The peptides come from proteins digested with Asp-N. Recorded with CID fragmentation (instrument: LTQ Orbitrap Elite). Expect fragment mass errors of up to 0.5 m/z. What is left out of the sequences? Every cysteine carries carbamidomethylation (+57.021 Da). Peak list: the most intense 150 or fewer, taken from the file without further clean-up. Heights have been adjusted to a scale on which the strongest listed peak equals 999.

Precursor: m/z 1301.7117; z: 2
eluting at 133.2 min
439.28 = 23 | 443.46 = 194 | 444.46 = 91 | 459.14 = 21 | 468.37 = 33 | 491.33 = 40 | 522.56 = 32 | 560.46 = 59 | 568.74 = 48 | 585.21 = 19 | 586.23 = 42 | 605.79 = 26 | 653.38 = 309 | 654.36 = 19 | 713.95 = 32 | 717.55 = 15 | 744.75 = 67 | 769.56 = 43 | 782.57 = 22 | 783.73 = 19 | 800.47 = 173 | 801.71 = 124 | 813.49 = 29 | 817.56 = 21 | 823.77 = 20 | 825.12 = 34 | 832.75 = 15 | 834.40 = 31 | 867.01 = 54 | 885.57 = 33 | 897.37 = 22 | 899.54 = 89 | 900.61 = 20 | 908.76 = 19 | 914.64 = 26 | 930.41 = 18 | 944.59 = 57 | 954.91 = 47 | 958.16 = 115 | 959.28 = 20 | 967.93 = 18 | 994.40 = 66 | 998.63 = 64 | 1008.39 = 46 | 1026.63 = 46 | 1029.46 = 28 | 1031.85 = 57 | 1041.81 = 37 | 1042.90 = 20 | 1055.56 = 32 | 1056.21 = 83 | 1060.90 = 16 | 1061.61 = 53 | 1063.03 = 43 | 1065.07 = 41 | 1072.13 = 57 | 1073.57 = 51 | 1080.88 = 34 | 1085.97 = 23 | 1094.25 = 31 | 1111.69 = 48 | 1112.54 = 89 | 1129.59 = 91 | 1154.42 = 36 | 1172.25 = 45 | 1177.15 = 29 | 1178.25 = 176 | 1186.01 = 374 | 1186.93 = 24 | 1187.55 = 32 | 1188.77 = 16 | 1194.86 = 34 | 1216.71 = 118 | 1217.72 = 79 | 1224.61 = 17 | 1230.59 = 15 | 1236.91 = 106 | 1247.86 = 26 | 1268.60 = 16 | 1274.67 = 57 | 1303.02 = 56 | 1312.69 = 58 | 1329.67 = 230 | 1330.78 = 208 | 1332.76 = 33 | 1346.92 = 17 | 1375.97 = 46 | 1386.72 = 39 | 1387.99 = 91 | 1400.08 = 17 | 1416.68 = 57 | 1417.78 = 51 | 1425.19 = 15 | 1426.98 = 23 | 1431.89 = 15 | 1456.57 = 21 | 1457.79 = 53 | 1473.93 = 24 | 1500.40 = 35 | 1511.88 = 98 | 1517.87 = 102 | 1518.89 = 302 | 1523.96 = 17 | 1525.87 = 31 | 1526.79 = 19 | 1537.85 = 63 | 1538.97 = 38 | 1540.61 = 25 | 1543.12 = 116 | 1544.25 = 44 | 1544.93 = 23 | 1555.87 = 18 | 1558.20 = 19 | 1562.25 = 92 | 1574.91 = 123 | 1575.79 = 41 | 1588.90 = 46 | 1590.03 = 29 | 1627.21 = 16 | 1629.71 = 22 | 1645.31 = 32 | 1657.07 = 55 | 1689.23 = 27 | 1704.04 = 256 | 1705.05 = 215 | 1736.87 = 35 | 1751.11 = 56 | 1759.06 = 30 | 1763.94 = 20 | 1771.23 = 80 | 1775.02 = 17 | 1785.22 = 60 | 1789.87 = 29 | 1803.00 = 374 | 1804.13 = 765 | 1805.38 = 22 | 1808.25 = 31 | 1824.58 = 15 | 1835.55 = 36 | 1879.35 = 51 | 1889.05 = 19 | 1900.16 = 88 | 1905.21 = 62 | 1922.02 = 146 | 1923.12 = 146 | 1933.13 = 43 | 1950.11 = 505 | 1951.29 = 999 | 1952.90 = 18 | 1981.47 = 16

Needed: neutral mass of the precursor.
Using (m/z − 1.00728) × 2, the mass is 2601.409 Da.

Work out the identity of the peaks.
y4 = 443.46; y6 +PI = 653.38; y7 +F = 800.47; y8 +V = 899.54; y13 = 1386.72; y14 +R = 1543.12; b10 = 1216.71; b11 +L = 1329.67; b12 +S = 1416.68; b13 +T = 1517.87; b14 +G = 1574.91; b15 +E = 1704.04; b16 +V = 1803.00; b17 +F = 1950.11; b21²⁺ = 1186.01; y7-H2O = 782.57; y14-NH3 = 1525.87; b11-NH3 = 1312.69; b17-NH3 = 1933.13; a17 = 1922.02; y6 13C = 654.36; y8 13C = 900.61; b10 13C = 1217.72; b11 13C = 1330.78; b12 13C = 1417.78; y14-NH3 13C = 1526.79; y14 13C = 1544.25; b14 13C = 1575.79; b15 13C = 1705.05

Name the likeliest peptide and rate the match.
DYLNVVENLRLSTGEVFPIPITL
Chance of being right: 0.98

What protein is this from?
Sulfate adenylyltransferase (sua1, P78937), residues 59 to 81.

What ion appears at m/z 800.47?
m/z 800.47: y7, the last 7 residues (FPIPITL), charge 1+.

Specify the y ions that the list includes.
y4, y6, y7, y8, y13 and y14.

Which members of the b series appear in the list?
b10, b11, b12, b13, b14, b15, b16, b17 and b21.